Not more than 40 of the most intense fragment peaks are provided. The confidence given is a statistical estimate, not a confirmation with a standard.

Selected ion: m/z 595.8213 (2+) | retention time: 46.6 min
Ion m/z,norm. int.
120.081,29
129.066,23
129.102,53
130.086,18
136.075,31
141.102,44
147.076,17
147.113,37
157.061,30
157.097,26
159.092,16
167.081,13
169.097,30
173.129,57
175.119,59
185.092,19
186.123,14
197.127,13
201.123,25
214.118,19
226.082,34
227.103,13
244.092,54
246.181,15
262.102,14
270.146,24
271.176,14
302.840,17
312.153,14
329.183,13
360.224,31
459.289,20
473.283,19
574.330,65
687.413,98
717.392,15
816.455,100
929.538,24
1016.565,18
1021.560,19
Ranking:
  SSSLELTNALR (prob. 99%)
Calculated mass: 1189.6303 Da
Error: -1.9 ppm
Matched intensity: 51%
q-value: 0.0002
Protein: Uncharacterized protein (AFUB_080030, B0YB04)
Neutral mass: 1189.628 Da
Specificity: one end was not made by the enzyme
Residues whose order the peaks leave open: N8-L10
Peak annotations:
175.119  y1
473.283  y4
574.330  y5
687.413  y6
816.455  y7
929.538  y8
1016.565  y9
262.102  b3
271.176  y2-17
157.061  b2-18
244.092  b3-18
147.076  a2
173.129  int(SL-28)
201.123  int(SL)
329.183  int(LTN)

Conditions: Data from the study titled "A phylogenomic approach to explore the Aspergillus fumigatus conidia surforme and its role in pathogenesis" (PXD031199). Conditions of this sample: material: conidial surface peptides (trypsin shaving); medium: potato dextrose agar. Cleavage enzyme: trypsin. Source instrument: Q Exactive HF.